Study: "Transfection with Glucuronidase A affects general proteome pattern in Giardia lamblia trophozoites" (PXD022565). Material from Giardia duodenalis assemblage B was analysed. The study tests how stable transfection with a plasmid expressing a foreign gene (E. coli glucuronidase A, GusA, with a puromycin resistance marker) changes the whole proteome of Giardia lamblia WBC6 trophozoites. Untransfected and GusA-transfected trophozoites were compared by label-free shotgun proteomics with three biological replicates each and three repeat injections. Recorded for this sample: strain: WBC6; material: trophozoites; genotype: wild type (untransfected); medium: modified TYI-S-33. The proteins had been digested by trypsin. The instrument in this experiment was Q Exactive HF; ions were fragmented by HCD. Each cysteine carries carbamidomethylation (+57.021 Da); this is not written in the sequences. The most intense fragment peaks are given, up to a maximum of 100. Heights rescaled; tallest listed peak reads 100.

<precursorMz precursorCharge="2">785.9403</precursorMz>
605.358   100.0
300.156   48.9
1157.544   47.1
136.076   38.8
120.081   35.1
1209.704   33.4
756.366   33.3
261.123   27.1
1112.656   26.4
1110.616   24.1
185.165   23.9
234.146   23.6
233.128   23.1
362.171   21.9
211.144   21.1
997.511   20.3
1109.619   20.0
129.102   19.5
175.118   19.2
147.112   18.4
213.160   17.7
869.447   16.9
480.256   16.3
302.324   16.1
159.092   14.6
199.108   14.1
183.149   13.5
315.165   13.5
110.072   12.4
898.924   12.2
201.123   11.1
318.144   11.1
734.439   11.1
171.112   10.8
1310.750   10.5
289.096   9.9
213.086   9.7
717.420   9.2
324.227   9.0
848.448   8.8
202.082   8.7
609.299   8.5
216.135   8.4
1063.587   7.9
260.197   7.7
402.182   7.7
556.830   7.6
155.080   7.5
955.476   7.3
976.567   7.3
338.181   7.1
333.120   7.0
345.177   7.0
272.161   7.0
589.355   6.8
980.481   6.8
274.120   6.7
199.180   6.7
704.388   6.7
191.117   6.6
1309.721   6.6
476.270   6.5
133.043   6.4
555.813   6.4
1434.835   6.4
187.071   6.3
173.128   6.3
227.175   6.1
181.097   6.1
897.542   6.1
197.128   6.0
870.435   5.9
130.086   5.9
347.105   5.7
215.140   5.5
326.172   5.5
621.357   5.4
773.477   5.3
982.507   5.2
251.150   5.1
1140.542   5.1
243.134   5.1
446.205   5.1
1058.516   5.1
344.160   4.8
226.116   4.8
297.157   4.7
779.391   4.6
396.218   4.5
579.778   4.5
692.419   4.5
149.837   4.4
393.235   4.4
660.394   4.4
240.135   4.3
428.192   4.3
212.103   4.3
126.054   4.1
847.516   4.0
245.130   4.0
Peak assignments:
- 605.36: y11++
- 136.08: Imm-Y
- 1209.70: y11
- 261.12: b2
- 1112.66: y10
- 234.15: y2
- 233.13: a2
- 362.17: b3
- 129.10: y1-H2O
- 147.11: y1
- 1310.75: y12
- 216.14: y2-H2O
- 556.83: y10++
- 345.18: y3-H2O
- 589.36: y5
- 476.27: y4
- 130.09: y1-NH3
- 621.36: internal PPELLA
- 773.48: y7
- 344.16: b3-H2O
- 660.39: y6
Shortlist: {"YPTPPELLAIIESK": "almost certain"}
Mods: none; Molecular formula: C74H119N15O22; Calculated mass: 1569.8654 Da; Bond coverage: 9 of 13; From protein: Rdx family protein (QR46_1537, A0A132NXR3); Residues: 142-155; Organism: Giardia duodenalis; Observed mass: 1569.866 Da
Likely also present: ADLICQIFEAAYR, 2+, precursor 785.39. Ions: y1 175.12, b2 187.07, b3 300.16, y2 338.18, y4 480.26, y5 609.30, y6 756.37, y7 869.45, y8 997.51, y9 1157.54